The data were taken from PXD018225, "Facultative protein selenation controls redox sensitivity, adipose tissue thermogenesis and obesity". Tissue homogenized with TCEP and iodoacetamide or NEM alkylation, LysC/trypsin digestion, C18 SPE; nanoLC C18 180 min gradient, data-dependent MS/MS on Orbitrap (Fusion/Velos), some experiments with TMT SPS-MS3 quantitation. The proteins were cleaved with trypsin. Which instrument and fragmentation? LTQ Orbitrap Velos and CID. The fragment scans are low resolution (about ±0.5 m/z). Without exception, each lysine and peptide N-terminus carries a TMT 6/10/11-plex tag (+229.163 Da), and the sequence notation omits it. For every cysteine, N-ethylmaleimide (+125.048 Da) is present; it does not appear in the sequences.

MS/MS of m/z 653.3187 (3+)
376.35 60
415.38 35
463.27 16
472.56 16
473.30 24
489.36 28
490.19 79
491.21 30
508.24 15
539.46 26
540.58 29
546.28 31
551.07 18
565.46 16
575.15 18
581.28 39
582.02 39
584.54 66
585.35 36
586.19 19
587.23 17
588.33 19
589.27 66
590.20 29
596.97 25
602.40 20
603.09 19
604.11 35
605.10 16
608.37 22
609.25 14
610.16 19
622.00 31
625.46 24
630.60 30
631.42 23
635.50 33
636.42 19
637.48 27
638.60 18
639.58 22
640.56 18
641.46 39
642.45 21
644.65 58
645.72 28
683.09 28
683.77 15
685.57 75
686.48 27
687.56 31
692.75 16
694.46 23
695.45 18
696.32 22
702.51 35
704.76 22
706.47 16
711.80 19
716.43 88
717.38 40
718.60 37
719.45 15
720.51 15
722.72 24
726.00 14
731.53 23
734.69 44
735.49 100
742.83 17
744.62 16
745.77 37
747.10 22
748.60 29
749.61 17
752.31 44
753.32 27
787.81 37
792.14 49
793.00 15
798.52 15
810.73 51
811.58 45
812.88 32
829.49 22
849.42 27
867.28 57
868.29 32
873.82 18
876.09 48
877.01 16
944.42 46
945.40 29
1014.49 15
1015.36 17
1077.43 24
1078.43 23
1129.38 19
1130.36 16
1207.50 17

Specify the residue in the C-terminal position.
R, that is, arginine.

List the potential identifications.
AVQGMLDFDYVCSR
Certainty: 0.99

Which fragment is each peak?
* 490.19 = y3
* 491.21 = y3 isotope
* 546.28 = b8++
* 565.46 = y8++
* 589.27 = y4
* 590.20 = y4 isotope
* 604.11 = b9++
* 622.00 = y9++
* 685.57 = b10++
* 687.56 = y10++
* 752.31 = y5
* 753.32 = y5 isotope
* 829.49 = b6 or y13++
* 867.28 = y6
* 868.29 = y6 isotope
* 944.42 = b7
* 945.40 = b7 isotope
* 1014.49 = y7
* 1129.38 = y8
* 1130.36 = y8 isotope

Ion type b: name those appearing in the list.
b7, b8, b9 and b10.

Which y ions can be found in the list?
y3, y4, y5, y6, y7, y8, y9 and y10.

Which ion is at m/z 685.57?
The annotation at m/z 685.57 is b10++, which stands for the first 10 residues (AVQGMLDFDY), charge 2+.